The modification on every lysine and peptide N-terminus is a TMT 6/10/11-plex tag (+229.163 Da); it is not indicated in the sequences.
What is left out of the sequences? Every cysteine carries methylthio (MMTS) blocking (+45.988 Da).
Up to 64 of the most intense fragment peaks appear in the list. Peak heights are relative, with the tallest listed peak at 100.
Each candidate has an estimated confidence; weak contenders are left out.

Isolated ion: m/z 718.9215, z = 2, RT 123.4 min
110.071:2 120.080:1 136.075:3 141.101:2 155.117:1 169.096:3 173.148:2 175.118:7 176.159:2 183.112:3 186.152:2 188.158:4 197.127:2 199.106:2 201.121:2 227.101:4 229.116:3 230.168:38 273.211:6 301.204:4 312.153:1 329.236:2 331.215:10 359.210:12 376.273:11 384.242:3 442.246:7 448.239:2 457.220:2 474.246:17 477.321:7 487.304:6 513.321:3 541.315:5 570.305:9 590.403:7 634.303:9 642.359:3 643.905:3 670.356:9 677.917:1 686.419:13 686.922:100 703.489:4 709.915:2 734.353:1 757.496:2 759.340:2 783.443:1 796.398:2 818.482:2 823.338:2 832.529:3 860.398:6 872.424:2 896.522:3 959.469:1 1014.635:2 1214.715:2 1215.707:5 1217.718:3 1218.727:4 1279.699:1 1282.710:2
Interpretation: EM[Oxidation]VEIITK
Confidence in the match: very likely, 90%
PTMs: oxidation on M2
Formula: C58[13C]8H115N11[15N]2O19S
Backbone bonds with an ion: 6 of 7
Measured neutral mass: 1435.828 Da
Order taken from the database: M2-V3
Interpreted peaks:
m/z 230.168: whole tag
m/z 331.215: a1
m/z 359.210: b1
m/z 376.273: y1
m/z 442.246: b2-CH4SO
m/z 477.321: y2
m/z 541.315: b3-CH4SO
m/z 590.403: y3
m/z 670.356: b4-CH4SO
m/z 686.922: p-CH4SO^2
m/z 703.489: y4
m/z 709.915: p-H2O^2
m/z 734.353: b4
m/z 783.443: b5-CH4SO
m/z 832.529: y5
m/z 896.522: b6-CH4SO
m/z 1014.635: y7-CH4SO

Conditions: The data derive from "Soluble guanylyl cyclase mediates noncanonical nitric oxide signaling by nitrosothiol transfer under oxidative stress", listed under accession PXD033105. Species in the dataset: Mus musculus and Rattus norvegicus. Digestion of the proteins employed trypsin. MS instrument: Q Exactive HF.